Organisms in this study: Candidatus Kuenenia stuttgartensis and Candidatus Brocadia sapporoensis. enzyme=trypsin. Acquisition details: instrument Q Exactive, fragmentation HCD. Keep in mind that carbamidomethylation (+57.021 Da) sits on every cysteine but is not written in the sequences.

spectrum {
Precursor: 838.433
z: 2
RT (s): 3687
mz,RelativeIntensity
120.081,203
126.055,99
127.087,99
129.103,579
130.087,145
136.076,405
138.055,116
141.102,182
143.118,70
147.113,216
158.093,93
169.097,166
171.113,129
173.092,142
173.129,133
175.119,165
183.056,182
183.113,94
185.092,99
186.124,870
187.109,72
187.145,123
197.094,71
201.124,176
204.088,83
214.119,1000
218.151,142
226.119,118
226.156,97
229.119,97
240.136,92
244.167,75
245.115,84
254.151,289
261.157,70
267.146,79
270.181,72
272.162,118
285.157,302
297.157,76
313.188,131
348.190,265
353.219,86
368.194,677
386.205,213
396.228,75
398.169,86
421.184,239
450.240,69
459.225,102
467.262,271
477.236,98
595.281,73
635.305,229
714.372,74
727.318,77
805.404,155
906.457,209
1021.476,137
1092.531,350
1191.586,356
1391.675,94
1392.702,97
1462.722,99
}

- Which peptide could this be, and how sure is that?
  NVATVVADTGLSAESNK [99%]

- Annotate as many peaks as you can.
  129.103 (y1-H2O+), 130.087 (y1-NH3+), 143.118 (int VA-CO), 147.113 (y1+), 171.113 (int VA), 173.092 (int AT), 173.129 (int TV-CO), 183.113 (int TV-H2O), 186.124 (a2+), 197.094 (b2-NH3+), 201.124 (int TV), 214.119 (b2+), 254.151 (int VAT-H2O), 261.157 (y2+), 267.146 (b3-H2O+), 270.181 (int VVA), 272.162 (int VAT), 285.157 (b3+), 348.190 (y3+), 368.194 (b4-H2O+), 386.205 (b4+), 459.225 (y4-H2O+), 467.262 (b5-H2O+), 477.236 (y4+), 635.305 (y6+), 805.404 (y8+), 906.457 (y9+), 1021.476 (y10+), 1092.531 (y11+), 1191.586 (y12+), 1391.675 (y14+), 1462.722 (y15+)

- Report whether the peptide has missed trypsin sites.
  None.